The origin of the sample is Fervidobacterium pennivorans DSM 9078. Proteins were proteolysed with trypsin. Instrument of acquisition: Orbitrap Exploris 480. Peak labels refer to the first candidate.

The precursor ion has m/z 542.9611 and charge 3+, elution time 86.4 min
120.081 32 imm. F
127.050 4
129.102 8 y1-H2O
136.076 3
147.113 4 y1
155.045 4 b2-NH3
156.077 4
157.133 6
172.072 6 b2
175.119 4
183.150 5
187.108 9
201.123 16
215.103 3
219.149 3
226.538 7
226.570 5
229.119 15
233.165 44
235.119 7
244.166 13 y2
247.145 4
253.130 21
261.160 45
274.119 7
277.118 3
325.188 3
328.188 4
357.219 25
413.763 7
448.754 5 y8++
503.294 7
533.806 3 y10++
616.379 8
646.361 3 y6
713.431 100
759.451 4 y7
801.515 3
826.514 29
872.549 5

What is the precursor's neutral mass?
The calculation (m/z − 1.00728) × 3 returns 1625.861 Da.

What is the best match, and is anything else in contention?
1. GNFEIVAHLMTGLPK	0.99
Probably mixed in: FLLPLNITR, charge 2, m/z 543.84; its peaks: y1 175.119; b2 261.160; y4 503.294; y5 616.379; y6 713.431; y7 826.514